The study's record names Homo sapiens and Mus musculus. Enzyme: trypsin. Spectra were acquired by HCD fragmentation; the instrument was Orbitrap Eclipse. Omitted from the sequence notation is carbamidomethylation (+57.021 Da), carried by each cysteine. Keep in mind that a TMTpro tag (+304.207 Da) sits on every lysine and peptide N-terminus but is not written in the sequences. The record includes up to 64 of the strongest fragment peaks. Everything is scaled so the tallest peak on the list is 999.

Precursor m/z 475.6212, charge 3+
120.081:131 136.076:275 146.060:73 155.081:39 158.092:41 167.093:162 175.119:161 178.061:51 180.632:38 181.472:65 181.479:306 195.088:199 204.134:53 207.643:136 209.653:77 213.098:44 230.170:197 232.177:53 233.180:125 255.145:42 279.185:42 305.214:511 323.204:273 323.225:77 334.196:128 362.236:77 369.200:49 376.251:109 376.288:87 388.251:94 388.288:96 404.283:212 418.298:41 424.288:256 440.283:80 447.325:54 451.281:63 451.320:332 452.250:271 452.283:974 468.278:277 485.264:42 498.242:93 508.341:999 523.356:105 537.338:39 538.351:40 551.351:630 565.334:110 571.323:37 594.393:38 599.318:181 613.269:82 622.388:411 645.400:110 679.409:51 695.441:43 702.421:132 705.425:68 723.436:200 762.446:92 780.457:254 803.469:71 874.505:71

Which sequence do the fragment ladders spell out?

The precursor, m/z 475.6212 with charge state 3+, has neutral mass 1423.842 Da.

y series (read from the C-terminus; start 19.018, water plus a proton):
y1 451.320: +432.302 = K(+304.21)
y2 508.341: +57.021 = G
y3 645.400: +137.059 = H
y4 702.421: +57.021 = G
y5 803.469: +101.048 = T
y6 874.505: +71.036 = A
From the end of the y ladder to the whole peptide (MH+): 550.34 = a mass that would fit F + V, after taking off the terminal +304.21

b ions in order from the N-terminus, measured from a proton (1.007):
b1 452.283: +451.276 = F with the terminal +304.21
b2 551.351: +99.068 = V
b3 622.388: +71.037 = A
b4 723.436: +101.048 = T
b5 780.457: +57.021 = G
The gap from the last b ion to the whole peptide (MH+, less water) is 626.38, which corresponds to residues not identified by this step

Answer: the peptide is FVATGHGK, with calculated mass 1423.843 Da.

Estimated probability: 99%
Ions assigned:
y1: 451.32
y2: 508.34
y3: 645.40
y3(2+): 323.20
y4: 702.42
y5: 803.47
y6: 874.51
b1: 452.28
b2: 551.35
b3: 622.39
b4: 723.44
b5: 780.46
b4-H2O: 705.43
b5-H2O: 762.45
a1: 424.29
a2: 523.36
a3: 594.39
a4: 695.44
int GH-CO: 167.09
int GH: 195.09
F immonium: 120.08
whole tag: 305.21